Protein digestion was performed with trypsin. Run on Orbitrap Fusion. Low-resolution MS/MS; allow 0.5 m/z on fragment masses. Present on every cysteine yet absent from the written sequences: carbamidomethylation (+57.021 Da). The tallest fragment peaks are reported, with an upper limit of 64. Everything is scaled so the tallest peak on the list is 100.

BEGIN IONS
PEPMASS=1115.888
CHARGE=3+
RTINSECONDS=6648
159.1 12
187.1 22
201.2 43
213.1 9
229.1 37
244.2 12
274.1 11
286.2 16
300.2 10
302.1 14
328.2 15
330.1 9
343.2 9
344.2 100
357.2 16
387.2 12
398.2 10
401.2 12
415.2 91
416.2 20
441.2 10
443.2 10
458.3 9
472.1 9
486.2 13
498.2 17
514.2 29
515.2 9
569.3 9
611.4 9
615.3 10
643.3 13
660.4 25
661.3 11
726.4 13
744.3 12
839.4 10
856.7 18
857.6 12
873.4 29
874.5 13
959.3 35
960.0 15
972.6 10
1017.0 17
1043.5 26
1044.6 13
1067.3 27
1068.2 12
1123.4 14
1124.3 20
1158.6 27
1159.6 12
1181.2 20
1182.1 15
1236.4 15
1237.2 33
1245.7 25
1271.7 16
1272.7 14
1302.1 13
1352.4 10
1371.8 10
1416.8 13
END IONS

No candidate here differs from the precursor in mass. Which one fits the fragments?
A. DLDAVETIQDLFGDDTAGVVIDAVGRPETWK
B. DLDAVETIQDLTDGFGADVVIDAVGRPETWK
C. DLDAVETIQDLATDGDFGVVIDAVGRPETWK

Choice B, DLDAVETIQDLTDGFGADVVIDAVGRPETWK.

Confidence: high
Fragment assignments: 159.1 immonium W | 201.2 a2 | 229.1 b2 | 344.2 b3 | 415.2 b4 | 416.2 b4 M+1 | 486.2 a5 | 514.2 b5 | 515.2 b5 M+1 | 643.3 b6 | 660.4 y5 | 661.3 y5 M+1 | 744.3 b7 | 839.4 b8-H2O | 873.4 y7 | 874.5 y7 M+1 | 959.3 y18^2 | 972.6 y8 | 1017.0 y19^2 | 1043.5 y9 | 1044.6 y9 M+1 | 1067.3 y20^2 | 1158.6 y10 | 1159.6 y10 M+1 | 1181.2 y22^2 | 1237.2 b24^2 | 1271.7 y11 | 1272.7 y11 M+1 | 1352.4 y25^2 | 1416.8 y26^2